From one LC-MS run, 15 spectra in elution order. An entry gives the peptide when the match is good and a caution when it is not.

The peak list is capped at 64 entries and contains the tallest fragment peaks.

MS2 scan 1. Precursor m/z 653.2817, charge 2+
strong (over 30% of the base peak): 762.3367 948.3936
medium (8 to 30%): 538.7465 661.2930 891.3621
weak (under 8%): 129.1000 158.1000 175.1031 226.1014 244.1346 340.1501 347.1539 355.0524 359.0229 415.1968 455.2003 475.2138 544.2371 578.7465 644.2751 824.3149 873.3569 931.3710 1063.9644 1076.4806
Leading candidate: [Carbamidomethyl]-GDKGETGEQGDR (long shot, 35%)
Neutral mass: 1304.549 Da
Marked peaks:
415.1968	b4+
538.7465	y10++
544.2371	b5+
644.2751	precursor-H2O++
661.2930	y6+
762.3367	y7+
873.3569	y8-H2O+
931.3710	y9-NH3+
948.3936	y9+
1076.4806	y10+

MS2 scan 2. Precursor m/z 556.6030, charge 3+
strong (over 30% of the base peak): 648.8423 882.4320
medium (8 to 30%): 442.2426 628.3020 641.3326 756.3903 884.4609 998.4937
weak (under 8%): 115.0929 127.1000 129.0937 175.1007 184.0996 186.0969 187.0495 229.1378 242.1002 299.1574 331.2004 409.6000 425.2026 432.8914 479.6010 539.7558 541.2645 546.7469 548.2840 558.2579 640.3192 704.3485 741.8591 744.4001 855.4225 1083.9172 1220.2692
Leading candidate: GGAGEP[Oxidation]GKNGAKGEP[Oxidation]GPR (long shot, 35%)
Neutral mass: 1666.787 Da
Marked peaks:
442.2426	y4+
628.3020	y6+
640.3192	y13-NH3++
648.8423	y13++
704.3485	y14-H2O++
741.8591	y15++
756.3903	y7+
884.4609	y9+
998.4937	y10+

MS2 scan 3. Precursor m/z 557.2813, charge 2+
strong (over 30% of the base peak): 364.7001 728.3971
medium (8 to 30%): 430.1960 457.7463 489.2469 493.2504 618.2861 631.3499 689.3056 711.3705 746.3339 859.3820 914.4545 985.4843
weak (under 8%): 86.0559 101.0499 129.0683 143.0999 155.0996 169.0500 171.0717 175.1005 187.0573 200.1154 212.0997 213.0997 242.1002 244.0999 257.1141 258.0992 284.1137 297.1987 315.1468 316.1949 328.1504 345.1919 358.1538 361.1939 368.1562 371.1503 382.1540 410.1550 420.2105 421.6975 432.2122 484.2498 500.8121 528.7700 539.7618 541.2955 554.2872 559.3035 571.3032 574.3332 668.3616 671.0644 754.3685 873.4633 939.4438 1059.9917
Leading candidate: GAAGEPGK[Methyl]AGER (very likely, 90%)
Theoretical neutral mass: 1112.5574 Da
Cleavages seen: 8 of 11
Protein: Collagen alpha-1(I) chain (COL1A1, P02452)
Position in protein: 587-598
Neutral mass: 1112.548 Da
Marked peaks:
129.0683	b2+
364.7001	y7++
368.1562	b5-H2O+
420.2105	y8-H2O++
432.2122	y4+
457.7463	y9++
484.2498	y10-H2O++
493.2504	y10++
528.7700	y11++
554.2872	int. PGK[Methyl]AGE
574.3332	y5+
631.3499	y6+
711.3705	y7-NH3+
728.3971	y7+
914.4545	y9+
939.4438	b11+
985.4843	y10+

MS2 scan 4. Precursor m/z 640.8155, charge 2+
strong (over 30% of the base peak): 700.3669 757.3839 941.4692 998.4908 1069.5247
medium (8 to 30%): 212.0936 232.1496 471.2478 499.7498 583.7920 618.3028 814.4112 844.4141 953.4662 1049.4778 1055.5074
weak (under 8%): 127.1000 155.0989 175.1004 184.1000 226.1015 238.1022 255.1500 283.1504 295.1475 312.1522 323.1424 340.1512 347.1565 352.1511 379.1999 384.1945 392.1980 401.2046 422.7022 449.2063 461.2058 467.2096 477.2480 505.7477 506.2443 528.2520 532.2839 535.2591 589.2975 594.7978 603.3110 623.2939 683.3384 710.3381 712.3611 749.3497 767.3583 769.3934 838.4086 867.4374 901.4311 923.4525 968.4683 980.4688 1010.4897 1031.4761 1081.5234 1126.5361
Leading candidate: not identified
Neutral mass: 1279.616 Da

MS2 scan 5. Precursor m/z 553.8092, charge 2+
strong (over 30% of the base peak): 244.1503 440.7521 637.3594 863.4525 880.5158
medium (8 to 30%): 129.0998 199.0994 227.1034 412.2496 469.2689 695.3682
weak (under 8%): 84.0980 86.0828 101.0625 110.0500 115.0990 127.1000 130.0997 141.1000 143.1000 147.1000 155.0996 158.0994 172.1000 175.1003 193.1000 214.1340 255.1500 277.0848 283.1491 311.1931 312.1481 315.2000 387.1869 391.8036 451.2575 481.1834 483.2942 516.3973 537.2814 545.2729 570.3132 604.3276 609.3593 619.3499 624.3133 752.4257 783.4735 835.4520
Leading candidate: PEPAK[Methyl]SAPAPK (very likely, 85%)
Theoretical neutral mass: 1105.6132 Da
Cleavages seen: 7 of 10
Neutral mass: 1105.604 Da
Marked peaks:
129.0998	y1-H2O+
227.1034	b2+
315.2000	y3+
412.2496	y4+
483.2942	y5+
570.3132	y6+
695.3682	b7+
783.4735	y8+
863.4525	b9+
880.5158	y9+

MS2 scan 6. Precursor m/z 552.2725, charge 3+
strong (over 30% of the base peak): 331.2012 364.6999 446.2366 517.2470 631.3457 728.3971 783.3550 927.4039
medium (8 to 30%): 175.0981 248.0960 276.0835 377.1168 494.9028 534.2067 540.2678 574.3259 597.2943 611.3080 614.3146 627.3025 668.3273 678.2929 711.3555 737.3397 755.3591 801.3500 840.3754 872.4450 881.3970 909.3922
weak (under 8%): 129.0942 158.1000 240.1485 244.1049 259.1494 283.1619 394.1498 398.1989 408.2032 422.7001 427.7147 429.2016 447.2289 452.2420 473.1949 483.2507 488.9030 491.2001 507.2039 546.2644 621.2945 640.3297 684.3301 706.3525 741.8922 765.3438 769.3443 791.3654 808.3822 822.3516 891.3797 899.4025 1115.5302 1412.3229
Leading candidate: GDAGPK[Methyl]GADGSPGKDGVR (very likely, 85%)
Theoretical neutral mass: 1653.8071 Da
Cleavages seen: 11 of 17
Protein: Collagen alpha-1(I) chain (COL1A1, P02452)
Position in protein: 746-763
Neutral mass: 1653.796 Da
Marked peaks:
331.2012	y3+
364.6999	y7++
398.1989	int. PGKD
427.7147	y9-H2O++
429.2016	y4-NH3+
446.2366	y4+
483.2507	int. PK[Methyl]GAD
540.2678	b6+
546.2644	precursor-H2O+++
574.3259	y5+
597.2943	b7+
614.3146	y6-NH3+
631.3457	y6+
640.3297	a8+
668.3273	b8+
706.3525	y15++
728.3971	y7+
755.3591	a9+
765.3438	b9-H2O+
783.3550	b9+
822.3516	b10-H2O+
840.3754	b10+
872.4450	y9+
909.3922	b11-H2O+
927.4039	b11+
1115.5302	y12+

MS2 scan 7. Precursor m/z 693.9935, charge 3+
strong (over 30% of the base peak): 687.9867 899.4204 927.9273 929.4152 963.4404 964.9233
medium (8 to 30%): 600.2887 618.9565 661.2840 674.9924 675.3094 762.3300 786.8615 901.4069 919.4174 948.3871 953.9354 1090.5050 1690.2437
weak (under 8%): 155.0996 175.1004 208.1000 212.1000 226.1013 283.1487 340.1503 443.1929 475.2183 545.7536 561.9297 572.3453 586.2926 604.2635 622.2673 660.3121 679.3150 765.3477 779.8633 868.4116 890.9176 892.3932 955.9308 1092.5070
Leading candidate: GPAGPQGPRGDK[Methyl]GETGEQGDR (very likely, 90%)
Theoretical neutral mass: 2078.9730 Da
Cleavages seen: 10 of 20
Protein: Collagen alpha-1(I) chain (COL1A1, P02452)
Position in protein: 1085-1105
Neutral mass: 2078.959 Da
Marked peaks:
475.2183	y4+
545.7536	y10++
586.2926	b13-H2O++
604.2635	y5+
618.9565	y18+++
661.2840	y6+
687.9867	precursor-H2O+++
762.3300	y7+
786.8615	y15++
890.9176	y17-NH3++
899.4204	y17++
919.4174	y18-NH3++
927.9273	y18++
948.3871	y9+
963.4404	y19++
1090.5050	y10+

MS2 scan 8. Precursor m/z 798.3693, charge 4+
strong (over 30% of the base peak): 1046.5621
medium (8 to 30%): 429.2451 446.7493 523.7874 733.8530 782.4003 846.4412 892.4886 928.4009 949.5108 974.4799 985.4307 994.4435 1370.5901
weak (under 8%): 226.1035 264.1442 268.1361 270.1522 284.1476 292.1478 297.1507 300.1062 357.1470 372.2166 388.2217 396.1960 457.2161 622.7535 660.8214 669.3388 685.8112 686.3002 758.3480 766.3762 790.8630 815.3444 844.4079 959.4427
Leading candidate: DGSPGGKGDRGENGSP[Oxidation]GAP[Oxidation]GAPGHPGPP[Oxidation]GPVGPAGK (long shot, 10%); alternatively DGSPGGKGDRGENGSP[Oxidation]GAPGAP[Oxidation]GHPGPP[Oxidation]GPVGPAGK (long shot, 10%); alternatively DGSPGGKGDRGENGSPGAP[Oxidation]GAP[Oxidation]GHPGPP[Oxidation]GPVGPAGK (long shot, 10%)
The site of the modification is ambiguous.
Neutral mass: 3189.448 Da
Marked peaks for the leading candidate:
429.2451	y5+
446.7493	y10++
457.2161	int. RGEN
523.7874	y12++
686.3002	b15++
892.4886	y10+
949.5108	y11+
1046.5621	y12+

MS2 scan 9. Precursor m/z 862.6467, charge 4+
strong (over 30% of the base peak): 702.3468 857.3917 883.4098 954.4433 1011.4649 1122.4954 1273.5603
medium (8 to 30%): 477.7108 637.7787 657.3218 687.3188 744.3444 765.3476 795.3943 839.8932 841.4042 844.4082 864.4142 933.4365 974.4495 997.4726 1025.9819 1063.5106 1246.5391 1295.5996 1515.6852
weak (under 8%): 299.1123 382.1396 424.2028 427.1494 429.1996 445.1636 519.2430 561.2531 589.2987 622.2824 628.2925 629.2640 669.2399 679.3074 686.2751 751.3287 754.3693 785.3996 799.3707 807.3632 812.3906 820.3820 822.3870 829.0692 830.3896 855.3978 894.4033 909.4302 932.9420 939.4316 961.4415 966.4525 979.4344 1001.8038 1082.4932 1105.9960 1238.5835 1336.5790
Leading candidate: GNSGEP[Oxidation]GAP[Oxidation]GSKGDTGAKGEP[Oxidation]GPVGVQGPP[Oxidation]GPAGEEGK (long shot, 30%); alternatively GNSGEP[Oxidation]GAPGSKGDTGAKGEP[Oxidation]GP[Oxidation]VGVQGPP[Oxidation]GPAGEEGK (long shot, 5%)
The site of the modification is ambiguous.
Neutral mass: 3446.558 Da
Marked peaks for the leading candidate:
427.1494	b5-H2O+
429.1996	y9++
445.1636	b5+
669.2399	b8-NH3+
687.3188	y7+
744.3444	y8+
857.3917	y9+
954.4433	y10+
1001.8038	y33+++
1011.4649	y11+
1122.4954	y12-NH3+
1238.5835	y13+
1295.5996	y14+

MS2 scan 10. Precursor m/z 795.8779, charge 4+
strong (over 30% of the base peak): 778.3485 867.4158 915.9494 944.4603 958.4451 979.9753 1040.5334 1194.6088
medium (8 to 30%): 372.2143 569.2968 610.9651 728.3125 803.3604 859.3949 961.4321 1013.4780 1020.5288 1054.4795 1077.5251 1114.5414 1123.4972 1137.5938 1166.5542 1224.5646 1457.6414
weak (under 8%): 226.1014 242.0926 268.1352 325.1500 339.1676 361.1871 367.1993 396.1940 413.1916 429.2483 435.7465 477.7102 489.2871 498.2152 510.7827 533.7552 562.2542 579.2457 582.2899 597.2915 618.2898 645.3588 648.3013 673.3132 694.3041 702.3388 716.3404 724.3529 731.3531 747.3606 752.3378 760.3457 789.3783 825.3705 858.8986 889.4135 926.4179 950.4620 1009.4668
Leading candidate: GAP[Oxidation]GEKGEGGPP[Oxidation]GVAGPP[Oxidation]GGSGPAGPP[Oxidation]GPQGVKGER (long shot, 25%); alternatively GAPGEKGEGGP[Oxidation]P[Oxidation]GVAGPP[Oxidation]GGSGPAGPP[Oxidation]GPQGVKGER (long shot, 10%)
The site of the modification is ambiguous.
Neutral mass: 3179.482 Da
Marked peaks for the leading candidate:
325.1500	int. GGPP[Oxidation]
361.1871	y3+
435.7465	y8++
489.2871	y4+
562.2542	b13++
569.2968	y11++
610.9651	y20+++
645.3588	y6+
724.3529	b17++
858.8986	y19-NH3++
859.3949	y19-NH3++ iso1
867.4158	y19++
915.9494	y20++
944.4603	y21++
958.4451	b23++
979.9753	y22++
1013.4780	b25-H2O++
1020.5288	y23-H2O++
1040.5334	y10+
1114.5414	y25++
1123.4972	b13+
1137.5938	y11+
1194.6088	y12+

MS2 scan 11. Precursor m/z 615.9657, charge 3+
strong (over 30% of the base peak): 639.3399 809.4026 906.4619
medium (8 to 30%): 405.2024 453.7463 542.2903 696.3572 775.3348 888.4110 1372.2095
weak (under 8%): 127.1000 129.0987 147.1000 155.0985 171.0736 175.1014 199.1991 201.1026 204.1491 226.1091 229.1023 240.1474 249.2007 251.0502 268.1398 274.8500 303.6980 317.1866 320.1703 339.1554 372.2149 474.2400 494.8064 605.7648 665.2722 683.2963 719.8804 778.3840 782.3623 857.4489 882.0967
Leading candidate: TGPP[Oxidation]GP[Oxidation]SGISGPP[Oxidation]GPP[Oxidation]GPAGK (long shot, 20%); alternatively TGP[Oxidation]P[Oxidation]GPSGISGPP[Oxidation]GPP[Oxidation]GPAGK (long shot, 20%)
The site of the modification is ambiguous.
Neutral mass: 1844.875 Da
Marked peaks for the leading candidate:
171.0736	int. P[Oxidation]G
320.1703	y7++
372.2149	y4+
405.2024	y9++
453.7463	y10++
542.2903	y6+
639.3399	y7+
665.2722	b8-H2O+
683.2963	b8+
696.3572	y8+
778.3840	b9-H2O+
809.4026	y9+
906.4619	y10+

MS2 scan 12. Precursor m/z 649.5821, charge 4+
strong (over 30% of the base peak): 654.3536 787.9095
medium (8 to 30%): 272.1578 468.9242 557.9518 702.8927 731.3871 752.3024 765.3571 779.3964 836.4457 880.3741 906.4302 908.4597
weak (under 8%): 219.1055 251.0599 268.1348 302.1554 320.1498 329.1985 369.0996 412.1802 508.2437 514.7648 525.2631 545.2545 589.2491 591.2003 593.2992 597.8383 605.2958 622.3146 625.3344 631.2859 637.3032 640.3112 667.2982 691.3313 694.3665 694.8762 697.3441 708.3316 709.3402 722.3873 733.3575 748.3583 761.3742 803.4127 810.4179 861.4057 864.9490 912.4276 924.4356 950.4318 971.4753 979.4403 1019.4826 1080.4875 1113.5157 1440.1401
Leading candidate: TGPP[Oxidation]GPSGISGPP[Oxidation]GPP[Oxidation]GPAGKEGLRGPR (long shot, 35%)
Neutral mass: 2594.299 Da
Marked peaks:
329.1985	y3+
412.1802	int. P[Oxidation]GPSG
468.9242	y14+++
525.2631	int. P[Oxidation]GPSGI
597.8383	y12++
654.3536	y13++
667.2982	b8+
694.3665	y14-NH3++
702.8927	y14++
722.3873	y15-H2O++
731.3871	y15++
779.3964	y16-NH3++
787.9095	y16++
836.4457	y17++
864.9490	y18++
906.4302	b11-H2O+
908.4597	y19++
924.4356	b11+

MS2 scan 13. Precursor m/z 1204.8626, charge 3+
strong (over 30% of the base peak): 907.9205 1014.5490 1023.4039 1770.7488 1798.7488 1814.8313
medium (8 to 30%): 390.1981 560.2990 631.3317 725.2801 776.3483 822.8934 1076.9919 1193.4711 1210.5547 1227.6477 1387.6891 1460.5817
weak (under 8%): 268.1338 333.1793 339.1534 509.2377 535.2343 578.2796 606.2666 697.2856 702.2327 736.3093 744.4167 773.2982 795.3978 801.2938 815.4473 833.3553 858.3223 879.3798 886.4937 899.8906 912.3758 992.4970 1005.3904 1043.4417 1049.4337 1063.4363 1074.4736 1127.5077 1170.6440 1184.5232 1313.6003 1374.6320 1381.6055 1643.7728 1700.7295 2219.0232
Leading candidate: GSEGSP[Oxidation]GHP[Oxidation]GQP[Oxidation]GPP[Oxidation]GPP[Oxidation]GAP[Oxidation]GPC[Carbamidomethyl]C[Carbamidomethyl]GGVGAAAIAGIGGEK (long shot, 35%)
Neutral mass: 3611.566 Da
Marked peaks:
333.1793	y3+
390.1981	y4+
560.2990	y6+
631.3317	y7+
697.2856	a8+
725.2801	b8+
744.4167	y8+
815.4473	y9+
822.8934	y18++
886.4937	y10+
899.8906	b20++
907.9205	y20++
1005.3904	b11-H2O+
1014.5490	y12+
1023.4039	b11+
1076.9919	y24++
1170.6440	y14+
1193.4711	b13+
1210.5547	y27++
1227.6477	y15+
1387.6891	y16+
1460.5817	b16+
1770.7488	a20+
1798.7488	b20+
1814.8313	y20+

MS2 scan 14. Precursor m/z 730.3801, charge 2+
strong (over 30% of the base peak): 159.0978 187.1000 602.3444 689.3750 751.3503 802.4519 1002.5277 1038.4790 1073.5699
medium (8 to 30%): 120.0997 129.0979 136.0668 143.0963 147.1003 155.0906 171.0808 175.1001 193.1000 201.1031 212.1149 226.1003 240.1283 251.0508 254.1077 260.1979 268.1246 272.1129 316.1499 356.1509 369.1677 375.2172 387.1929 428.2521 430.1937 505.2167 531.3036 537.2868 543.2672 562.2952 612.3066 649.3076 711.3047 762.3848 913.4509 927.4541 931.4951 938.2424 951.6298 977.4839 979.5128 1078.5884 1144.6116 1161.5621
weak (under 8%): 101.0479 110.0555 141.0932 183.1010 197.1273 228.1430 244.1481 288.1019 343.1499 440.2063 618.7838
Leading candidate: SVEAAAELSAK[Formyl]DLK (very likely, 90%)
Theoretical neutral mass: 1458.7566 Da
Cleavages seen: 10 of 13
Protein: Parathymosin (PTMS, P20962)
Position in protein: 5-18
Neutral mass: 1458.746 Da
Marked peaks:
260.1979	y2+
316.1499	b3+
369.1677	b4-H2O+
375.2172	y3+
387.1929	b4+
440.2063	b5-H2O+
531.3036	y4+
537.2868	y10++
543.2672	b11++
602.3444	y5+
689.3750	y6+
802.4519	y7+
931.4951	y8+
1002.5277	y9+
1073.5699	y10+
1144.6116	y11+

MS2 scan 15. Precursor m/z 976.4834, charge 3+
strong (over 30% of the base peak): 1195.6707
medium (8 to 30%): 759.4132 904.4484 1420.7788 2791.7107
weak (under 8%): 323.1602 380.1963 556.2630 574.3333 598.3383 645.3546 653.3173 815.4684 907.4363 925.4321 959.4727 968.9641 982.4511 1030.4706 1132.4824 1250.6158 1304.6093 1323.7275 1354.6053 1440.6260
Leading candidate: GDAGQP[Oxidation]GEKGSPGAQGPPGAP[Oxidation]GPLGIAGITGAR (long shot, 15%); alternatively GDAGQPGEKGSP[Oxidation]GAQGPPGAP[Oxidation]GPLGIAGITGAR (long shot, 15%)
The site of the modification is ambiguous.
Neutral mass: 2926.428 Da
Marked peaks for the leading candidate:
598.3383	y13++
759.4132	y17++
815.4684	y9+
1195.6707	y13+
1323.7275	y15+
1420.7788	y16+

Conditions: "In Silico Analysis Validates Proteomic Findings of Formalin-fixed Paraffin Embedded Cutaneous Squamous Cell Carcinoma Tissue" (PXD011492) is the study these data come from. Sample organism: Homo sapiens. The sample: material: skin tissue, formalin-fixed paraffin-embedded, laser-capture microdissected; clinical group: normal skin. Protease for the digest: trypsin. Source instrument: LTQ Orbitrap.